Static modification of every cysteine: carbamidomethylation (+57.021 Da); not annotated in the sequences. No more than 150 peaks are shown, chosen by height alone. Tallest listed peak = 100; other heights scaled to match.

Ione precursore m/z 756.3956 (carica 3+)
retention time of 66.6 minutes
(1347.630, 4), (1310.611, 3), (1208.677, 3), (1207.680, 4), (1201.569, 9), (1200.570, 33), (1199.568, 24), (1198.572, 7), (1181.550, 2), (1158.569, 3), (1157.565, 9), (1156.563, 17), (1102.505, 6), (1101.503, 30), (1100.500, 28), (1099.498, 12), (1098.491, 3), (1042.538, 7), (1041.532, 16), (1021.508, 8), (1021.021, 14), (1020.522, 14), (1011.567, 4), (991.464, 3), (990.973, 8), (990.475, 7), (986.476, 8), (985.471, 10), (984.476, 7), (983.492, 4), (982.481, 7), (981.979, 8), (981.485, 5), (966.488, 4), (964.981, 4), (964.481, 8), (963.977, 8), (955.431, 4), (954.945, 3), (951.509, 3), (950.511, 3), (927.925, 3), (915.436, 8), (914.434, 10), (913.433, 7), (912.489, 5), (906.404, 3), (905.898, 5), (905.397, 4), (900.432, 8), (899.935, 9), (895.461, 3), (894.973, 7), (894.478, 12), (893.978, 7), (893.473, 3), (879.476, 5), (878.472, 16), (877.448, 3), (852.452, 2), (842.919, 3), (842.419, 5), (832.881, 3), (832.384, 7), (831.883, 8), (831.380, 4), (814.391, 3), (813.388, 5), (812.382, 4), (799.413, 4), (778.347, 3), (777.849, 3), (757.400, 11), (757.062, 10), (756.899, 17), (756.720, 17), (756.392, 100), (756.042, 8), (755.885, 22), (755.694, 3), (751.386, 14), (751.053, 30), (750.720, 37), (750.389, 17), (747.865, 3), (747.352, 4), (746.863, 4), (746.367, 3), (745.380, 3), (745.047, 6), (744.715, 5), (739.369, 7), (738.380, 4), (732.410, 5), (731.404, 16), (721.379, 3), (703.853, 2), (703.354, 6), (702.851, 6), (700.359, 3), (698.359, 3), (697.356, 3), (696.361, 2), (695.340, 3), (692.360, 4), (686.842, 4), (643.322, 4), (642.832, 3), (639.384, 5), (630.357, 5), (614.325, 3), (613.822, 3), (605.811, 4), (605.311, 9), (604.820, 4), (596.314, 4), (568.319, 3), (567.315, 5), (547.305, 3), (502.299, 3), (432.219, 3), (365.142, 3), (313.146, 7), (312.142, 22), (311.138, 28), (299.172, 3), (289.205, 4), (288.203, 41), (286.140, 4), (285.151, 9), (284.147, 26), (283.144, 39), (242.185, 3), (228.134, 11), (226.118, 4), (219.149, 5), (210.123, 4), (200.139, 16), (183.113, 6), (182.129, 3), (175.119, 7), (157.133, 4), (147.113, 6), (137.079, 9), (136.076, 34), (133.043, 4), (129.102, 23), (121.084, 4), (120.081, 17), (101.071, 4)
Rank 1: QVLKDGDINKDYFTQVDIR - 99%
Monoisotopic mass: 2266.1594 Da
Bond coverage: 13 of 18
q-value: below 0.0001
Ion assignments:
| m/z | ion |
|---|---|
| 101.071 | a1+ |
| 120.081 | imm. F |
| 121.084 | imm. F isotope |
| 136.076 | imm. Y |
| 137.079 | imm. Y isotope |
| 175.119 | y1+ |
| 200.139 | a2+ |
| 210.123 | b2-H2O+ |
| 228.134 | b2+ |
| 242.185 | int LK |
| 283.144 | int YF-CO |
| 286.140 | int GDI |
| 288.203 | y2+ |
| 289.205 | y2+ isotope |
| 311.138 | int YF |
| 502.299 | y4+ |
| 547.305 | b10-H2O++ |
| 567.315 | b5-NH3+ |
| 568.319 | b5-NH3+ isotope |
| 604.820 | b11-H2O++ |
| 605.311 | b11-NH3++ |
| 605.811 | b11-NH3++ isotope |
| 613.822 | b11++ |
| 614.325 | b11++ isotope |
| 630.357 | y5+ |
| 642.832 | y10++ |
| 686.842 | b12-NH3++ |
| 731.404 | y6+ |
| 732.410 | y6+ isotope |
| 738.380 | b7-H2O+ |
| 750.389 | precursor-H2O+++ |
| 750.720 | precursor-NH3+++ |
| 751.053 | precursor-NH3+++ isotope |
| 751.386 | precursor-NH3+++ 2nd isotope |
| 756.392 | precursor+++ |
| 756.720 | precursor+++ isotope |
| 842.419 | y14++ |
| 842.919 | y14++ isotope |
| 852.452 | b8-NH3+ |
| 878.472 | y7+ |
| 879.476 | y7+ isotope |
| 899.935 | y15++ |
| 900.432 | y15++ isotope |
| 963.977 | y16++ |
| 964.481 | y16++ isotope |
| 964.981 | y16++ 2nd isotope |
| 966.488 | b9-NH3+ |
| 981.485 | b17-H2O++ |
| 981.979 | b17-NH3++ |
| 982.481 | b17-NH3++ isotope |
| 1020.522 | y17++ |
| 1021.021 | y17++ isotope |
| 1041.532 | y8+ |
| 1042.538 | y8+ isotope |
| 1156.563 | y9+ |
| 1157.565 | y9+ isotope |
| 1158.569 | y9+ 2nd isotope |
Another precursor seems to contribute: GSCPVVLCPPGAGIK (2+, m/z 756.39): y1+ 147.113, y7+ 639.384, y8+ 799.413, y10+ 1011.567, y12+ 1207.680

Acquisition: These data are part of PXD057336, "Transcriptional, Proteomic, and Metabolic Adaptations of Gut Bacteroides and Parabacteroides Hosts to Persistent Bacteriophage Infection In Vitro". Proteins were proteolysed with trypsin. Tandem mass spectra were obtained on Orbitrap Exploris 480 by means of HCD fragmentation.